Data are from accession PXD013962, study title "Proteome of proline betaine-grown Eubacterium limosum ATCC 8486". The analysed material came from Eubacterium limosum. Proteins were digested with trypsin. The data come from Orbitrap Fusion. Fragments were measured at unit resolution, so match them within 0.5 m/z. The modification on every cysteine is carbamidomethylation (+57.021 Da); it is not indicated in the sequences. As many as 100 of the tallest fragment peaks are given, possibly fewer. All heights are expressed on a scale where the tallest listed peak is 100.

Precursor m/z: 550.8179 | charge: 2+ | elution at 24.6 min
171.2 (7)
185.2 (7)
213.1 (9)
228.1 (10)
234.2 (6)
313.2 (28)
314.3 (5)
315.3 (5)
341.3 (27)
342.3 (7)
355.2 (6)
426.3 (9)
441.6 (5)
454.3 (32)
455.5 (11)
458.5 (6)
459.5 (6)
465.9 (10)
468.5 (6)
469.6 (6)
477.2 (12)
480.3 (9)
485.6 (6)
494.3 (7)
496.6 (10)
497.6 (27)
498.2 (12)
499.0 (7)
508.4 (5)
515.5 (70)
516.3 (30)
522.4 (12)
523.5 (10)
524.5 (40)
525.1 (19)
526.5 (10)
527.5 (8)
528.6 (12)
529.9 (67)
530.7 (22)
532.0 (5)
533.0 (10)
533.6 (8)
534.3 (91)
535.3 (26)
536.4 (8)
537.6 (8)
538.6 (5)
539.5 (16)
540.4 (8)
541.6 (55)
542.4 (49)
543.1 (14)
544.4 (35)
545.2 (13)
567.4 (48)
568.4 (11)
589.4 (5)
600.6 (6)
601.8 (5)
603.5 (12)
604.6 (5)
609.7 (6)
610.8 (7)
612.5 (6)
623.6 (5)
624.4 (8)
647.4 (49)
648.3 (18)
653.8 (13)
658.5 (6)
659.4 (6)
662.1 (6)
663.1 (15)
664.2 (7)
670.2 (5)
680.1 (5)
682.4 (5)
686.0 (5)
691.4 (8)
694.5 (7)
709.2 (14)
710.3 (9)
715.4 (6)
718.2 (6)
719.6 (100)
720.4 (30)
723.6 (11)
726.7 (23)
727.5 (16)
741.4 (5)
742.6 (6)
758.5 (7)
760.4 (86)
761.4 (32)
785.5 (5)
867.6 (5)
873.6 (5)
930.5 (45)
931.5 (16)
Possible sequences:
1. AVGIILGNESK: 0.99
Modifications: none
Formula: C48H85N13O16
Theoretical neutral mass: 1099.6237 Da
Bond coverage: 8 of 10
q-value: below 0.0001
Measured neutral mass: 1099.621 Da
Order not shown by the fragments: N8-E9, S10-K11
Peak assignments:
* 234.2 = y2
* 477.2 = y4
* 534.3 = y5
* 647.4 = y6
* 760.4 = y7
* 873.6 = y8
* 930.5 = y9
* 465.9 = y9 2+
* 515.5 = y10 2+
* 171.2 = b2
* 228.1 = b3
* 341.3 = b4
* 454.3 = b5
* 567.4 = b6
* 624.4 = b7
* 867.6 = b9
* 313.2 = a4
* 426.3 = a5
* 539.5 = a6
* 541.6 = precursor-H2O 2+
* 455.5 = b5 M+1
* 535.3 = y5 M+1
* 568.4 = b6 M+1
* 648.3 = y6 M+1
* 761.4 = y7 M+1
* 931.5 = y9 M+1